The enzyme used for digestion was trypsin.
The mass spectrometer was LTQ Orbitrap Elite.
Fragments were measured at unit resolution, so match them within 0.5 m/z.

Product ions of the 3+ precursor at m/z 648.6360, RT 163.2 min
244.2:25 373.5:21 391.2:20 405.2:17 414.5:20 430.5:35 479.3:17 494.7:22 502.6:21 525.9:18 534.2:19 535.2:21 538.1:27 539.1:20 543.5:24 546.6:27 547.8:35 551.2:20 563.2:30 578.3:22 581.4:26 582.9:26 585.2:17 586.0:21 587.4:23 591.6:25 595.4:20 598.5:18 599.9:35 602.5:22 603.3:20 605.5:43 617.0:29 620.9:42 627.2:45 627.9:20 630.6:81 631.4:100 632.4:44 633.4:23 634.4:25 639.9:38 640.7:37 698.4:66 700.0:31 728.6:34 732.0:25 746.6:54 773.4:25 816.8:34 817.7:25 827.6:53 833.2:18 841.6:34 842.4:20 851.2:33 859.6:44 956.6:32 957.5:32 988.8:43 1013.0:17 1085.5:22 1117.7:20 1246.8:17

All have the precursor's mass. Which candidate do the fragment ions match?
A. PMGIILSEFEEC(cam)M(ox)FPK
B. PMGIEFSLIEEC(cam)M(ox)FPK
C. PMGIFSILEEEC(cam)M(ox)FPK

Answer: C
b and y ions matched in the spectrum: 13 for A, 13 for B and 19 for C.

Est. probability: 98%
Fragment annotation: y2 (244.2), y6^2 (414.5), b8^2 (430.5), y8^2 (543.5), y9^2 (599.9), y5 (698.4), y11^2 (700.0), b7 (746.6), y12^2 (773.4), y6 (827.6), b14^2 (851.2), b8 (859.6), y7 (956.6), b9 (988.8), y8 (1085.5), b10 (1117.7), b11 (1246.8)